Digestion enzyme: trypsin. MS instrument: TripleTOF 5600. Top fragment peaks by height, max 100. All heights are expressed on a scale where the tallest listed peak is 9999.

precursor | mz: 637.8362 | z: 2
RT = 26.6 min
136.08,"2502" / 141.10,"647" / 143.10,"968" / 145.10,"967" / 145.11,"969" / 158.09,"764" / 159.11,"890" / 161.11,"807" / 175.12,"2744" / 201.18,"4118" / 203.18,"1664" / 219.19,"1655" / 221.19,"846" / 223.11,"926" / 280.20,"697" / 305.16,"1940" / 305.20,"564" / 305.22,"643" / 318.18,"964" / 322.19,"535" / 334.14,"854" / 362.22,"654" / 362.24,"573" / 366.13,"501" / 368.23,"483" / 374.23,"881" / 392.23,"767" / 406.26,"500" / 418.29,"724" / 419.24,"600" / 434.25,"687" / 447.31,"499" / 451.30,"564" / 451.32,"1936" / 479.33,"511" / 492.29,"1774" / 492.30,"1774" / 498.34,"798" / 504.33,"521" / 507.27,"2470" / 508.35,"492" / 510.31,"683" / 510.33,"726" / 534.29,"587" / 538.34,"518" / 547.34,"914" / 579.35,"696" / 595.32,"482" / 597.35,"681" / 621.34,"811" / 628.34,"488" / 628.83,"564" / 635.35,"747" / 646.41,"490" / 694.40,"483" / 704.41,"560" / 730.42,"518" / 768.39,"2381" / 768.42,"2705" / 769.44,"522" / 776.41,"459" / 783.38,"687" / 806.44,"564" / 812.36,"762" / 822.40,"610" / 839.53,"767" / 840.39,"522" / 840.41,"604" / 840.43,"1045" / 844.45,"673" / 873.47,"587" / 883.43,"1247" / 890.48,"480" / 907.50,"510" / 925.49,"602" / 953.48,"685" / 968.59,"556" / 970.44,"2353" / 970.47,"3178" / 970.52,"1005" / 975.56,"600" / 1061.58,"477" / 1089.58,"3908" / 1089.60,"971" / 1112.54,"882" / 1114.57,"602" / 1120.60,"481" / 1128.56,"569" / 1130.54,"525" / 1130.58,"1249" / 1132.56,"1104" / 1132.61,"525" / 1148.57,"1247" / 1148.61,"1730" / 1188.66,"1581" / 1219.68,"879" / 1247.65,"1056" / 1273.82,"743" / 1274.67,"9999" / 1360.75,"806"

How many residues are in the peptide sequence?
It has 8 residues.

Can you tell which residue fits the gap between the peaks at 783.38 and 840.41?
The interval measures 57.03 and matches glycine (G), residue mass 57.02.

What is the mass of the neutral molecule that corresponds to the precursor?
The calculation (m/z − 1.00728) × 2 returns 1273.658 Da.

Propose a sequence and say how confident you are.
  [iTRAQ8plex]-SDFEGIFR | confident

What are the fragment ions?
y1 +R 175.12, y2 +F 322.19, y4 +GI 492.29, y5 +E 621.34, y6 +F 768.39, y7 +D 883.43, b2 +[iTRAQ8plex]-SD 507.27, b4 +FE 783.38, b5 +G 840.41, b6 +I 953.48, y1-NH3 158.09, y2-NH3 305.16, b5-H2O 822.40, a6 925.49, p-H2O++ 628.83, p 1274.67

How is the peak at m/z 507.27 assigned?
m/z: 507.27 | Ion: b2 | Description: the first 2 residues (SD), charge 1+

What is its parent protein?
pyruvate, phosphate dikinase (Ahy_B01g055796, A0A445AX59), residues 683 to 690 (other genes whose proteins hold it: 3).

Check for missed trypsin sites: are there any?
No missed cleavages.